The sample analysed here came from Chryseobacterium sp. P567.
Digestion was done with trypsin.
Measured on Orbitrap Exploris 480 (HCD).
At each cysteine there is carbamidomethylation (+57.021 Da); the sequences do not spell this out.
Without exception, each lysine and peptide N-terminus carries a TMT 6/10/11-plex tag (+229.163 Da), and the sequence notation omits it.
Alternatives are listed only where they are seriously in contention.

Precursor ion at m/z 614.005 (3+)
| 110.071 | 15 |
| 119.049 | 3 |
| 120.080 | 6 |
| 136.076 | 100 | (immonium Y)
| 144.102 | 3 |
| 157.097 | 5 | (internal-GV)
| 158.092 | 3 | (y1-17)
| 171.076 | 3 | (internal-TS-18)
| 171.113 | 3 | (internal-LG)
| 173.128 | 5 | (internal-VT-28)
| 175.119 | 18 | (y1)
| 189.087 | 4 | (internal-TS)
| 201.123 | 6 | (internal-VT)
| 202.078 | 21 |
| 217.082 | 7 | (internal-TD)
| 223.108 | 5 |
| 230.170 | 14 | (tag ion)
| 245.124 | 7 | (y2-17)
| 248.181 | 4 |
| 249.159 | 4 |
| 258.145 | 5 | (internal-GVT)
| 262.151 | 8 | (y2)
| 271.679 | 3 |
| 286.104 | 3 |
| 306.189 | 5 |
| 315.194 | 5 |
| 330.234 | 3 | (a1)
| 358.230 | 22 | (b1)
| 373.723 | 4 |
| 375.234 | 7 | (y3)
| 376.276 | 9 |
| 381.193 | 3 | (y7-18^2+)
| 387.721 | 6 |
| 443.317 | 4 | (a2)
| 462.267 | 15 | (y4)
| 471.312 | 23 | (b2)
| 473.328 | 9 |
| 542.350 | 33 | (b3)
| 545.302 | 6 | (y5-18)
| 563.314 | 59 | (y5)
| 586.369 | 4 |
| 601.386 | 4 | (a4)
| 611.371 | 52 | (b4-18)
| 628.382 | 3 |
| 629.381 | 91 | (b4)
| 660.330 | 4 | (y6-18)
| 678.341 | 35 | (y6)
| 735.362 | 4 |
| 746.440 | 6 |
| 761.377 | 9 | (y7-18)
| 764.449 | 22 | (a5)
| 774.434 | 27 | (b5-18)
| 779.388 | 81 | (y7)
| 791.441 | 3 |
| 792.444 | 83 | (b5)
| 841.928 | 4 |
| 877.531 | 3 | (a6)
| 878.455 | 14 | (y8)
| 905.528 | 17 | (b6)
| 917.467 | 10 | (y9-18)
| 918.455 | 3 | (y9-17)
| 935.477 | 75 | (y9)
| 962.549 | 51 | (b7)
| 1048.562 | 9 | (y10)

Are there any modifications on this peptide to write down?
No modifications to list.

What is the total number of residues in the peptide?
Length: 15 residues.

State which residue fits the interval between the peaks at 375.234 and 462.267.
The residue matching the gap of 87.033 is serine (S), residue mass 87.032.

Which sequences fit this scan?
QIASYLGVTDTSLSR - near certain, 99%

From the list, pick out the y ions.
y1, y2, y3, y4, y5, y6, y7, y8, y9 and y10.

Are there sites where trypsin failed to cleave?
Zero.

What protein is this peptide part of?
Crp/Fnr family transcriptional regulator (EG352_05965, A0A5R9PSA5, Chryseobacterium indologenes), residues 170 to 184 (not unique: other genes encoding it, 2).